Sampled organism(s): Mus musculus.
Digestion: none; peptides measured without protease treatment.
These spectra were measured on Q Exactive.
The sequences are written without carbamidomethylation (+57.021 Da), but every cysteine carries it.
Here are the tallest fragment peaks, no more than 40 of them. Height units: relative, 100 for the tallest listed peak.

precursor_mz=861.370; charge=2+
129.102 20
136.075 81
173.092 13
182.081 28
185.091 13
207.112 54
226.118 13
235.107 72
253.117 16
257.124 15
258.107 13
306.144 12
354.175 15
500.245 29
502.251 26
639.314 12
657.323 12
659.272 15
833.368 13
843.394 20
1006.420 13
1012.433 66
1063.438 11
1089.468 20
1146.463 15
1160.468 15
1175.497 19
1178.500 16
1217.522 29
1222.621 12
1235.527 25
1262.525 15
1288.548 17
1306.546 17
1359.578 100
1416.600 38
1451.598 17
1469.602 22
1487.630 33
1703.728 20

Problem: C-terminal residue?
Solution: Residue: tyrosine (Y).

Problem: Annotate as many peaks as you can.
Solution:
imm. Y	136.075
internal-TA	173.092
y_1	182.081
internal-PS	185.091
a_2	207.112
internal-AGP	226.118
b_2	235.107
y_2	253.117
b_3	306.144
y_10	1012.433
y_11	1175.497
b_13-H2O	1235.527
y_12	1262.525
y_13	1359.578
y_14	1416.600
b_15-H2O	1451.598
y_15	1487.630

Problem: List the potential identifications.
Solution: {"YAAGPSYGGRSEGDTAY": 0.99}